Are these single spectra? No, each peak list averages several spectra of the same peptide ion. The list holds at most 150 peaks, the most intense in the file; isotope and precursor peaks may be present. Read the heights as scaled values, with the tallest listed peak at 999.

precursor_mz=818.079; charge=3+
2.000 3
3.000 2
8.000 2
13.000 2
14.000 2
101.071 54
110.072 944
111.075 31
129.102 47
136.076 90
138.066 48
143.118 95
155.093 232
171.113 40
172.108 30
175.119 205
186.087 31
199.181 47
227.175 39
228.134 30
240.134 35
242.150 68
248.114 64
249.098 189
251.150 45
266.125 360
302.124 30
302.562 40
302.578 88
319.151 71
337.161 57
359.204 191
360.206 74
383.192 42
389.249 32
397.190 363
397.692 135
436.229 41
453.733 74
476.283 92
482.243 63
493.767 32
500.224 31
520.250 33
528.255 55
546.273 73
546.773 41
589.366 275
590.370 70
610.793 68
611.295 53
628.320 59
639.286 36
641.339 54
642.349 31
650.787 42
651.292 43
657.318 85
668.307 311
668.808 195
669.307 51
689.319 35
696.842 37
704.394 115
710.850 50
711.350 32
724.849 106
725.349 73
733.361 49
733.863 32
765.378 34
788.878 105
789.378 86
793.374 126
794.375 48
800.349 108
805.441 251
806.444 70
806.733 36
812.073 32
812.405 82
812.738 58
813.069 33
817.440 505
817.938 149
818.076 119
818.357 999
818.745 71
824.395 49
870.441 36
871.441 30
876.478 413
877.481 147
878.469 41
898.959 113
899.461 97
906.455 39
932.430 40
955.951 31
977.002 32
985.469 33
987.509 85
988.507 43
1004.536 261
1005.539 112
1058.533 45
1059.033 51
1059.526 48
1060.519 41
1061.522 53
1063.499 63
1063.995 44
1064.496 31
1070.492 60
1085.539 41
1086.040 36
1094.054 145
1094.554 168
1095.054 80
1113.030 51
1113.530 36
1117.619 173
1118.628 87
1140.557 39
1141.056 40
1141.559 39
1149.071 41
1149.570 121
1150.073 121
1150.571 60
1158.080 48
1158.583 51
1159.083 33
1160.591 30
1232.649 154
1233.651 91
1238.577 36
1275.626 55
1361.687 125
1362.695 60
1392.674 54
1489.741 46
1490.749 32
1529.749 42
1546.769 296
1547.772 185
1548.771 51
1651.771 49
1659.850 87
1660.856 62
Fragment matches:
y1+	175.119
y3+	389.249
y4+	476.283
y5+	589.366
y6+	704.394
y7+	805.441
y8+	876.478
y9+	1004.536
y10+	1117.619
y11+	1232.649
y12+	1361.687
y13+	1489.741
y14+	1546.769
y15+	1659.850
y16++	898.959
y18++	977.002
y19++	1058.533
y20++	1094.054
y21++	1158.080
b2+	266.125
b3+	337.161
b4+	500.224
b7+	793.374
b7++	397.190
b8+	906.455
b8++	453.733
b9++	482.243
b10++	546.273
b11++	610.793
b12++	668.307
b13++	724.849
b14++	788.878
b15++	824.395
b17++	932.430
y9-NH3+	987.509
y9-H2O++	493.767
y14-NH3+	1529.749
y14-NH3++	765.378
y20-NH3++	1085.539
y21-H2O++	1149.071
y21-NH3++	1149.570
b2-H2O+	248.114
b2-NH3+	249.098
b3-H2O+	319.151
b6-NH3+	639.286
a8+	878.469
p-H2O+++	812.073
p-NH3+++	812.405
p+++	818.076
int(LG-CO)	143.118
int(LG)	171.113
int(GQ)	186.087
int(LQ)	242.150
int(HL)	251.150
int(HLGQ)	436.229
Imm-Q	101.071
Imm-H	110.072
Imm-Y	136.076
Imm-H iso1	111.075
b7++ iso1	397.692
b10++ iso1	546.773
y5+ iso1	590.370
b11++ iso1	611.295
b12++ iso1	668.808
b12++ iso2	669.307
b13++ iso1	725.349
b14++ iso1	789.378
b7+ iso1	794.375
y7+ iso1	806.444
p-NH3+++ iso1	812.738
p-NH3+++ iso2	813.069
y8+ iso1	877.481
y16++ iso1	899.461
y9-NH3+ iso1	988.507
y9+ iso1	1005.539
y19++ iso1	1059.033
y19++ iso2	1059.526
y20-NH3++ iso1	1086.040
y20++ iso1	1094.554
y20++ iso2	1095.054
y10+ iso1	1118.628
y21-NH3++ iso1	1150.073
y21-NH3++ iso2	1150.571
y21++ iso1	1158.583
y21++ iso2	1159.083
y11+ iso1	1233.651
y12+ iso1	1362.695
y13+ iso1	1490.749
y14+ iso1	1547.772
y14+ iso2	1548.771
y15+ iso1	1660.856
Sequence: HQAYGVHLGQEDLQATDLSTIR 0.99
Residues the ladder does not order: G5-V6, T20-I21

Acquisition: Sample origin: Escherichia coli. Precursor fragmentation: HCD.